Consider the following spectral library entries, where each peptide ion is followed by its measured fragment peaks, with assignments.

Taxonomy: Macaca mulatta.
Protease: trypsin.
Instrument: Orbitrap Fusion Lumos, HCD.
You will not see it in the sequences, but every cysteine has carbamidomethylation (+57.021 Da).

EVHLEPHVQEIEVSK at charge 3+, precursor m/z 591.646
147.113 28 y1
166.062 7
178.200 4
178.219 17
183.113 14
201.124 40 a2
207.125 6 PH-CO internal
211.109 5 b2-H2O
215.139 4 LE-CO internal
216.135 15 y2-H2O
223.156 8 HL-CO internal
228.136 6 VQ internal
234.145 55 y2
235.120 30 PH internal
237.134 7 VH internal
243.135 9 LE internal
251.151 17 HL internal
293.659 10
307.657 14
320.173 8
333.214 24 y3
348.168 39 b3-H2O
354.168 4
357.184 7
362.184 13 HLE-H2O internal
366.178 45 b3
380.193 19 HLE internal
398.710 24
407.716 18 y7-H2O++
412.707 26 b7-H2O++
421.221 7
421.713 20 b7++
433.256 7
441.733 5
443.745 7
461.252 15 b4-H2O
462.252 22 y4
467.731 26
471.250 6 b8++
477.248 4 HLEP internal
479.262 19 b4
483.212 5
485.742 16
500.239 6 QEIE internal
515.608 72 y13+++
515.734 8
526.270 10 b9-H2O++
534.789 23 y9++
535.709 4
542.286 6
542.781 5
548.630 7 y14+++
562.297 5
574.308 5 y10-H2O++
575.339 16 y5
576.332 6
576.797 4
579.640 4
579.972 7
580.302 10
581.290 5
583.315 100 y10++
585.641 61 precursor-H2O+++
599.304 8
599.798 16 b10++
606.806 19
608.305 33 b5
614.308 9
633.333 5
638.829 14 y11-H2O++
647.334 10 b11-H2O++
647.836 16 y11++
656.342 12 b11++
656.842 13 b11++ M+1
686.362 7
687.350 7 b6-H2O
698.370 4
704.379 53 y6
706.368 6
711.855 23 b12-H2O++
713.370 7
720.860 20 b12++
729.355 9
770.389 6 b13++
772.907 17 y13++
773.410 20 y13++ M+1
814.423 12 a7
815.415 25 y7-NH3
824.405 15 b7-H2O
832.441 51 y7
833.431 35
842.418 12 b7
923.471 6 b8-H2O
931.508 42 y8
941.480 4 b8
962.463 4
1068.562 6 y9
1165.617 18 y10
1294.660 7 y11
1311.680 5 b11
Confidence: firm